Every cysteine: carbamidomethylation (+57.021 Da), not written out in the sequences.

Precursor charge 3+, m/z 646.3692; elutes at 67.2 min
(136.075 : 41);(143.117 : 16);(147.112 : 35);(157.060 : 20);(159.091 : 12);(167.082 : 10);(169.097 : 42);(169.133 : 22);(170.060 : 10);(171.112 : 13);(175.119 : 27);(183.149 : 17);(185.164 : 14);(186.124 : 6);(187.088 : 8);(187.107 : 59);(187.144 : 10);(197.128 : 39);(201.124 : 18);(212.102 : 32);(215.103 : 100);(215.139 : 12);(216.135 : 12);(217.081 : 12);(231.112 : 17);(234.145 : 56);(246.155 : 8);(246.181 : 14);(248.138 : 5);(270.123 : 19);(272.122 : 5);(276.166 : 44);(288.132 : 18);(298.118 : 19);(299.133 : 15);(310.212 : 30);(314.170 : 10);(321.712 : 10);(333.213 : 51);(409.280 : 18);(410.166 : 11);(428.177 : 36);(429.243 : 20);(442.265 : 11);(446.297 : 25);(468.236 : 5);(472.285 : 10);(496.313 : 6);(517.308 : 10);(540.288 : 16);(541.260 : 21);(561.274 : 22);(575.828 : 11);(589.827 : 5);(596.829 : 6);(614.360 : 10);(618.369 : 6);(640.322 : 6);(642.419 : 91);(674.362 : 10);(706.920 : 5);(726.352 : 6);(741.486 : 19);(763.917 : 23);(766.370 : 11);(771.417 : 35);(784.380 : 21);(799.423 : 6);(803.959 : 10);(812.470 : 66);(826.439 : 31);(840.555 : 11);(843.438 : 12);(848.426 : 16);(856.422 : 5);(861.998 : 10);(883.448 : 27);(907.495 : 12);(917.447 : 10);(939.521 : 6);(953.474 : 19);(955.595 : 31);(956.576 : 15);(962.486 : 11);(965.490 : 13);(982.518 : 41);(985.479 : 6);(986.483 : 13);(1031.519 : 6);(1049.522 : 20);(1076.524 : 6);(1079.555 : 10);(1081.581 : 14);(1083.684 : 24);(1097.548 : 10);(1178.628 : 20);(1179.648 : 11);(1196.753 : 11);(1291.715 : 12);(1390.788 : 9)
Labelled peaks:
ion	m/z
y1	147.112
y2	234.145
y3	333.213
y4	446.297
y6	642.419
y6(2+)	321.712
y7	741.486
y8	840.555
y10	1083.684
y11	1196.753
y13(2+)	706.920
y15(2+)	812.470
y16(2+)	861.998
b2	215.103
b3	314.170
b9	982.518
b10	1097.548
y2-18	216.135
y4-17(2+)	215.139
y15-17(2+)	803.959
b9-17	965.490
a2	187.107
internal-PNS	299.133
internal-PVI	310.212
internal-VPVI	409.280
internal-PNSE	428.177
internal-KDVV	442.265
internal-PVIVS	496.313
internal-PNSEI	541.260
Leading candidate: VDVPNSEIKDVVPVIVSK
Confidence: 0.99
Modifications: none
Precursor mass error: -1.2 ppm
Share of listed intensity explained: 43%
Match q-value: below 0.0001
From protein: Uncharacterized protein (DPMN_138111, A0A9D4JGZ5)
Protein positions: 229-246
Observed mass: 1936.086 Da
Residues the ladder does not order: V1-D2, P4-N5, S6-E7, P13-V14

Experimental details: Source organism: Dreissena polymorpha. Digestion protease: trypsin. The instrument in this experiment was Q Exactive.